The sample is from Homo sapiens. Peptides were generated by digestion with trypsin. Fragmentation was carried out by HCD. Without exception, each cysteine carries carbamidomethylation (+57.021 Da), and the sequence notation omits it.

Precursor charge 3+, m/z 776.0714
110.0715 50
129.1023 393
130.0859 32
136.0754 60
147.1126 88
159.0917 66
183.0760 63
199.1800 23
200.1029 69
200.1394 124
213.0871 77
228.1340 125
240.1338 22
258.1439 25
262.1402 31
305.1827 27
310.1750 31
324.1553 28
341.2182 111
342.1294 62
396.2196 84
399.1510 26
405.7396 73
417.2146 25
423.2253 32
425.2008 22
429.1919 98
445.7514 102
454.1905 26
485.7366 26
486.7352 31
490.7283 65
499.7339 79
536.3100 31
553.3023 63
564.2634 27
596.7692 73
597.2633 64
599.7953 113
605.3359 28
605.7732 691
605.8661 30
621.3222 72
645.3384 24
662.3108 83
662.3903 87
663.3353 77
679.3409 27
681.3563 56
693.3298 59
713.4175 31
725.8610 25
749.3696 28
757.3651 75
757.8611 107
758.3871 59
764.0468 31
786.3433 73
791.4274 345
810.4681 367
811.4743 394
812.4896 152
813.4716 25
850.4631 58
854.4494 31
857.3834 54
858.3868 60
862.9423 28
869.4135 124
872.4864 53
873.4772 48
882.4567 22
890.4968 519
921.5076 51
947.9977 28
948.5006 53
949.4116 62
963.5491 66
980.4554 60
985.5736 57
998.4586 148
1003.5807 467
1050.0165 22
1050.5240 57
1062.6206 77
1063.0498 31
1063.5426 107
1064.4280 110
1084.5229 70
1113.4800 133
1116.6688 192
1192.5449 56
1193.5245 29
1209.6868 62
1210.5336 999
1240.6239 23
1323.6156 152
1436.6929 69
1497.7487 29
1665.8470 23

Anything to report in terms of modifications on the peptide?
Modifications to report: none.

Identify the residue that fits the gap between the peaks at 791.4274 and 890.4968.
Observed 99.0694, residue mass 99.0684, matched to valine (V).

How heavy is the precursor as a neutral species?
Using (m/z − 1.00728) × 3, the mass is 2325.192 Da.

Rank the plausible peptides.
#1 KVSFTVEVLLPDEGMQKYDK (prob. 0.99)

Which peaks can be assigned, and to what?
129.1023: y1-H2O; 130.0859: y1-NH3; 136.0754: Y immonium; 147.1126: y1; 213.0871: internal PD; 262.1402: y2; 342.1294: internal PDE; 396.2196: b7(2+); 399.1510: internal PDEG; 425.2008: y3; 445.7514: b8(2+); 490.7283: y8-H2O(2+); 499.7339: y8(2+); 553.3023: y4; 596.7692: y10-H2O(2+); 597.2633: y10-NH3(2+); 605.7732: y10(2+); 662.3108: y11(2+); 662.3903: b6; 663.3353: y5-H2O; 681.3563: y5; 791.4274: b7; 869.4135: y7; 872.4864: b8-H2O; 873.4772: b8-NH3; 882.4567: y15(2+); 890.4968: b8; 980.4554: y8-H2O; 985.5736: b9-H2O; 998.4586: y8; 1003.5807: b9; 1050.0165: y18(2+); 1113.4800: y9; 1116.6688: b10; 1192.5449: y10-H2O; 1193.5245: y10-NH3; 1210.5336: y10; 1323.6156: y11; 1436.6929: y12

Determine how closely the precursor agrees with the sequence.
With a calculated m/z of 776.0715, the error comes to -0.1 ppm.

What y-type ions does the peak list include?
y1, y2, y3, y4, y5, y7, y8, y9, y10, y11, y12, y15 and y18.

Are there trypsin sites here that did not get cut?
2, located after K1 and K17.